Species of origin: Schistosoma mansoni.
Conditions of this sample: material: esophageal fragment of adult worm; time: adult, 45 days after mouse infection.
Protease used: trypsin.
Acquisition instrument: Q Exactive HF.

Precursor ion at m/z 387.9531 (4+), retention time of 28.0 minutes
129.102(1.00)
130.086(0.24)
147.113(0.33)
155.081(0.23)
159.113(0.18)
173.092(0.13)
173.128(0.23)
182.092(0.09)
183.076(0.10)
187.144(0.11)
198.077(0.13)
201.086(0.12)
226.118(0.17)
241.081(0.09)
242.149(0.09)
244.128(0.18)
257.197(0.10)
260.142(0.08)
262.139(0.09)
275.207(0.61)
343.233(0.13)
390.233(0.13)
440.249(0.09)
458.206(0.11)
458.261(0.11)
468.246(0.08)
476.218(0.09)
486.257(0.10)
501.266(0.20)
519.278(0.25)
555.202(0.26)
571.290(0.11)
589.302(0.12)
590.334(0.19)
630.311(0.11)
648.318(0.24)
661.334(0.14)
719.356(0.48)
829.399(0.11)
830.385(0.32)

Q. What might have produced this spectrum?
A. MKEISLQAEEDKK
Confidence: 0.98

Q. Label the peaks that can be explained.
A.
m/z 147.11: y1+
m/z 275.21: y2+
m/z 390.23: y3+
m/z 519.28: y4+
m/z 648.32: y5+
m/z 719.36: y6+
m/z 260.14: b2+
m/z 589.30: b5+
m/z 129.10: y1-H2O+
m/z 130.09: y1-NH3+
m/z 257.20: y2-H2O+
m/z 501.27: y4-H2O+
m/z 630.31: y5-H2O+
m/z 829.40: y7-H2O+
m/z 830.39: y7-NH3+
m/z 571.29: b5-H2O+
m/z 173.09: int. AE-CO
m/z 183.08: int. AE-H2O
m/z 201.09: int. AE
m/z 242.15: int. LQ
m/z 244.13: int. DK
m/z 458.26: int. KEIS

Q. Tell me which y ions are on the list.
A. y1, y2, y3, y4, y5 and y6.

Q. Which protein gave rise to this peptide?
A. Paramyosin (A0A3Q0KIP4), residues 1833 to 1845 (shared; other genes: 2).